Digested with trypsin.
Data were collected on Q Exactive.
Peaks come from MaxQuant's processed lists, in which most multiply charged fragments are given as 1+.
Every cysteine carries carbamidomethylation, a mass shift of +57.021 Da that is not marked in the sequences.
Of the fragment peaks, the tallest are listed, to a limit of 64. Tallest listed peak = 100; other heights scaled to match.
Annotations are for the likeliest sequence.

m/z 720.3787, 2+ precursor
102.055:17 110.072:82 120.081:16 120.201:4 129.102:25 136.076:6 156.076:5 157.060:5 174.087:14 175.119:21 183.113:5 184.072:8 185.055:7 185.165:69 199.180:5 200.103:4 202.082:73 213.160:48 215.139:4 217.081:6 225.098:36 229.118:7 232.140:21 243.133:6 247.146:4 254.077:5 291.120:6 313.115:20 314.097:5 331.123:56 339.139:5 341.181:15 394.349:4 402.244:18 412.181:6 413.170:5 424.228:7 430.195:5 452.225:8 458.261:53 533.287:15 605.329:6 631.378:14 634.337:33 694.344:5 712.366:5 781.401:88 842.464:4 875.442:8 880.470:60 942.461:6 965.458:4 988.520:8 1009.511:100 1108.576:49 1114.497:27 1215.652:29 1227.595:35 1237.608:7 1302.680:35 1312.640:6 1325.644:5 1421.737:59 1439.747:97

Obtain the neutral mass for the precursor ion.
Using (m/z − 1.00728) × 2, the mass is 1438.743 Da.

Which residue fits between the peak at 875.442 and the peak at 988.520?
Observed 113.078, residue mass 113.084, matched to leucine or isoleucine (L/I).

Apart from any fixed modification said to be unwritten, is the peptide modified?
No modifications to list.

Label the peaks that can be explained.
1439.747 -> p, 110.072 -> immonium H, 225.098 -> b2, 1302.680 -> y11, 1215.652 -> y10, 175.119 -> y1, 102.055 -> immonium E, 631.378 -> y5, 988.520 -> y8, 452.225 -> b4, 875.442 -> y7, 424.228 -> a4, 339.139 -> b3, 694.344 -> b6

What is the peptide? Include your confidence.
* HSNILEDLETLR (99%)

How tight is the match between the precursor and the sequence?
The computed m/z is 720.3781; the error is therefore +0.9 ppm.

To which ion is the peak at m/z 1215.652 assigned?
The ion observed at m/z 1215.652 is y10. It represents the last 10 residues (NILEDLETLR), charge 1+.